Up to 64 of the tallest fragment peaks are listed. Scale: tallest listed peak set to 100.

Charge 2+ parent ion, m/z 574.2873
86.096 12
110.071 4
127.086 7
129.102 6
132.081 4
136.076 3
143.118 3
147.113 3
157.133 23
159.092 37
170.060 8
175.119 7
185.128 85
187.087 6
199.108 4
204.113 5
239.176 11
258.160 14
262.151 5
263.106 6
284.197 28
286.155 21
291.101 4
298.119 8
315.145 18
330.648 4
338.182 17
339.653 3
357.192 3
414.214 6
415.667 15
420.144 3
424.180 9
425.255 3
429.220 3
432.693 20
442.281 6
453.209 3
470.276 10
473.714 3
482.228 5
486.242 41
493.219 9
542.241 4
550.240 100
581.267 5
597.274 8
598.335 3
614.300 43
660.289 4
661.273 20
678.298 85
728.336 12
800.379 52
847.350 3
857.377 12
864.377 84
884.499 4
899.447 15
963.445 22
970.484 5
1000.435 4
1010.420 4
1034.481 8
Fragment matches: y1+ = 175.119, y4+ = 493.219, y5+ = 550.240, y6+ = 678.298, y6++ = 339.653, y7+ = 864.377, y7++ = 432.693, y8+ = 963.445, y8++ = 482.228, y9+ = 1034.481, b2+ = 185.128, b3+ = 284.197, b4+ = 470.276, b5+ = 598.335, y4-CH4SO+ = 429.220, y5-CH4SO+ = 486.242, y6-CH4SO+ = 614.300, y6-NH3+ = 661.273, y7-CH4SO+ = 800.379, y7-NH3+ = 847.350, y7-NH3++ = 424.180, y8-CH4SO+ = 899.447, y8-NH3++ = 473.714, y9-CH4SO+ = 970.484, a2+ = 157.133, a4+ = 442.281, int(VW-CO) = 258.160, int(VW) = 286.155, int(WQ) = 315.145, int(AVW) = 357.192, int(VWQ) = 414.214, immonium L/I = 86.096, immonium W = 159.092
Possible sequences:
#1 LAVWQGGNM(ox)R	0.99
Chemical formula: C49H78N16O14S
Calculated monoisotopic mass: 1146.5604 Da
Bond coverage: 7 of 9
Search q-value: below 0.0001
Residues the ladder does not order: G7-M9

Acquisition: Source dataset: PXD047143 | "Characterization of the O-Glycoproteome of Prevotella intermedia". Sample species: Prevotella intermedia ATCC 25611 = DSM 20706. Sample conditions: strain: ATCC 25611. Proteolytic enzyme: trypsin. Spectra were acquired on Orbitrap Fusion Lumos.